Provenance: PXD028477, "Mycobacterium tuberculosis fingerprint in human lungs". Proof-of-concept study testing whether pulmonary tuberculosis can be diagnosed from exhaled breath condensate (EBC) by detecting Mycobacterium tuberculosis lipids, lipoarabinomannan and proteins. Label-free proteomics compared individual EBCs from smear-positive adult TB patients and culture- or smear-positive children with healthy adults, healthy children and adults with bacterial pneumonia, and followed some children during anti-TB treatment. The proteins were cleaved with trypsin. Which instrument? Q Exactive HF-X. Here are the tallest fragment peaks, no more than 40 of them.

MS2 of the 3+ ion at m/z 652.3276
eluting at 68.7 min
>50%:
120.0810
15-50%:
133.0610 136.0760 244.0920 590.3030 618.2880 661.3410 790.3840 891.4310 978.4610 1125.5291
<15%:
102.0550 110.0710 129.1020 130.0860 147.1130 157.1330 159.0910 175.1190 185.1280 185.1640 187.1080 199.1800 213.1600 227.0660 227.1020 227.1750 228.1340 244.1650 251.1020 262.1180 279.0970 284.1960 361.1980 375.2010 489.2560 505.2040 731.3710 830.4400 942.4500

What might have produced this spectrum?
DQFNLIVFSTEATQWR (confidence 99%)

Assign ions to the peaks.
{"imm(E)": 102.0550, "imm(F)": 120.0810, "imm(W)": 159.0910, "y1": 175.1190, "internal IV-CO": 185.1640, "internal LI-CO": 199.1800, "internal IV": 213.1600, "b2-NH3": 227.0660, "internal LI": 227.1750, "internal NL": 228.1340, "b2": 244.0920, "internal FN": 262.1180, "y2": 361.1980, "internal FNL": 375.2010, "y3": 489.2560, "b4": 505.2040, "y4": 590.3030, "b5": 618.2880, "y5": 661.3410, "b6": 731.3710, "y6": 790.3840, "b7": 830.4400, "y7": 891.4310, "y8": 978.4610, "y9": 1125.5291}

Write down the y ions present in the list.
y1, y2, y3, y4, y5, y6, y7, y8 and y9.

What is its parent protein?
Inter-alpha-trypsin inhibitor heavy chain H4 (ITIH4, Q14624, Homo sapiens), residues 308 to 323.